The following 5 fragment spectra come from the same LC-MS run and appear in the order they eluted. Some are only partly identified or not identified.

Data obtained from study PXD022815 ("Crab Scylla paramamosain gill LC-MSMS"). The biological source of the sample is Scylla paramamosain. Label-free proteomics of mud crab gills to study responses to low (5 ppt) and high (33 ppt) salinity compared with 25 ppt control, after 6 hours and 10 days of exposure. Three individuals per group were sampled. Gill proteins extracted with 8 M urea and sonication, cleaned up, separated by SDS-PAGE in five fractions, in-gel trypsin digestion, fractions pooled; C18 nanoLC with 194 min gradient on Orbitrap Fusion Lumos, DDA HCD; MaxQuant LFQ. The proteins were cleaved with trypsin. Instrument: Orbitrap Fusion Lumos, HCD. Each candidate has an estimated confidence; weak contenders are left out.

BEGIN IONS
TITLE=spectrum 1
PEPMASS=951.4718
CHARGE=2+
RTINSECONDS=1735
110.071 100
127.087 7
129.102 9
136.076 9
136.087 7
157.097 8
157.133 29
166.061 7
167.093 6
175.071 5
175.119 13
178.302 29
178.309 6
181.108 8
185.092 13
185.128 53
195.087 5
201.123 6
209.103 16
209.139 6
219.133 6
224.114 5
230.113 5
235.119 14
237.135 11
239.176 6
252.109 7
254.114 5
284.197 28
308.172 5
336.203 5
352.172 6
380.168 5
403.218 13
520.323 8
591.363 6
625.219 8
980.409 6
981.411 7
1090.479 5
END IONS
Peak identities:
219.133,y2+ +SL
403.218,y4+ +PS
185.128,b2+ +AI
284.197,b3+ +V
520.323,b5+ +VH
591.363,b6+ +A
201.123,y2-H2O+
157.133,a2+
157.097,int PS-CO
167.093,int GH-CO
175.071,int SS
181.108,int HA-CO
185.092,int PS
195.087,int GH
209.103,int HA
209.139,int VH-CO
235.119,int HP
237.135,int VH
252.109,int GGH
308.172,int VHA
336.203,int VVH
110.071,imm. H
Shortlist:
#1 AIVVHAGEDDLGAGGHPSSL [80%]
#2 other [20%]

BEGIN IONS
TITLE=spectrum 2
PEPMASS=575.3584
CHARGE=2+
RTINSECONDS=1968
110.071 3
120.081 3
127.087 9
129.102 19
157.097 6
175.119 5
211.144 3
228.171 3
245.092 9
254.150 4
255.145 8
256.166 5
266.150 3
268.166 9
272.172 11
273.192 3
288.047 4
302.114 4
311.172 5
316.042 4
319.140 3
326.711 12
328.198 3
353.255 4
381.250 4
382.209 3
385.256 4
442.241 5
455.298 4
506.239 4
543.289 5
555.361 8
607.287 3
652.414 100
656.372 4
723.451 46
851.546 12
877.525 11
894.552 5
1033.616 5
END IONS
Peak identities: none made
Shortlist: unknown

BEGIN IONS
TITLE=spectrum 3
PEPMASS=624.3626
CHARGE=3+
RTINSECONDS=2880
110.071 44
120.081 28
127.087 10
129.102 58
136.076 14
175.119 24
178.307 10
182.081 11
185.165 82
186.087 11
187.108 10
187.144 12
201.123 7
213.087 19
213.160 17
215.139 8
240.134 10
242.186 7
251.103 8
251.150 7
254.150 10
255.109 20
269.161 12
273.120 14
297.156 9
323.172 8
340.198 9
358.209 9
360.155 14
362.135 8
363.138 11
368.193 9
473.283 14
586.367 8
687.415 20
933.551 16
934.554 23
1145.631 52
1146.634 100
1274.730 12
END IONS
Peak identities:
175.119,y1+ +R
473.283,y4+ +INA
586.367,y5+ +I
687.415,y6+ +T
933.551,y8+ +FV
1145.631,y10+ +PD
213.160,b2+ +LV
185.165,a2+
242.186,a3+
186.087,int GGA
273.120,int GGAS
360.155,int PDF
120.081,imm. F
Shortlist:
#1 LVGGASLKPDFVTIINAR [90%]

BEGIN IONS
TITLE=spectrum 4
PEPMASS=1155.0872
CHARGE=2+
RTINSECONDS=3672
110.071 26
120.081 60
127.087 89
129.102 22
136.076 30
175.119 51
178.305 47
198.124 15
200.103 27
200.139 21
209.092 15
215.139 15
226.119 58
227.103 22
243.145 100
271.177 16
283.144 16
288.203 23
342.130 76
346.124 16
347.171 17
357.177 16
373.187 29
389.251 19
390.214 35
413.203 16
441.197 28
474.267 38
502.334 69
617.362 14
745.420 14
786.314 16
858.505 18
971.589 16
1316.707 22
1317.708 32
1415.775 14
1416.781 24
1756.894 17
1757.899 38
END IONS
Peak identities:
175.119,y1+ +R
288.203,y2+ +L
389.251,y3+ +T
502.334,y4+ +I
617.362,y5+ +D
745.420,y6+ +Q
858.505,y7+ +I
971.589,y8+ +I
1316.707,y11+ +SEE
1415.775,y12+ +V
1756.894,y15+ +PED
243.145,b2+ +AK[Carbamyl]
390.214,b3+ +F
271.177,y2-NH3+
226.119,b2-NH3+
373.187,b3-NH3+
209.092,int PE-H2O
215.139,int IT
227.103,int PE
342.130,int PED
346.124,int SEE
357.177,int IQD
441.197,int PEDV
120.081,imm. F
136.076,imm. Y
1317.708,y11+ M+1
1416.781,y12+ M+1
Shortlist:
#1 AK[Carbamyl]FYPEDVSEEIIQDITLR [70%]
#2 [Carbamyl]-AKFYPEDVSEEIIQDITLR [20%]

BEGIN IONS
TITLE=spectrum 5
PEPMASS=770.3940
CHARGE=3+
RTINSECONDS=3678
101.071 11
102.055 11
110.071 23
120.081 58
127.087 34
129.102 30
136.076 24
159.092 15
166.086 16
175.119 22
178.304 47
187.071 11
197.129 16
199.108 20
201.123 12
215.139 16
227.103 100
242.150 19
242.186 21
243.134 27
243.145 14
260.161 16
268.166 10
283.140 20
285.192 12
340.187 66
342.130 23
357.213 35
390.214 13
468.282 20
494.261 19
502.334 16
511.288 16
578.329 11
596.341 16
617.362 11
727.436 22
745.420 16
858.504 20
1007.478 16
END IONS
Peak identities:
175.119,y1+ +R
502.334,y4+ +ITL
617.362,y5+ +D
745.420,y6+ +Q
858.504,y7+ +I
243.145,b2+ +AK[Carbamyl]
390.214,b3+ +F
342.130,int PED
101.071,imm. Q
102.055,imm. E
120.081,imm. F
136.076,imm. Y
Shortlist:
#1 AK[Carbamyl]FYPEDVSEEIIQDITLR [35%]
#2 other [65%]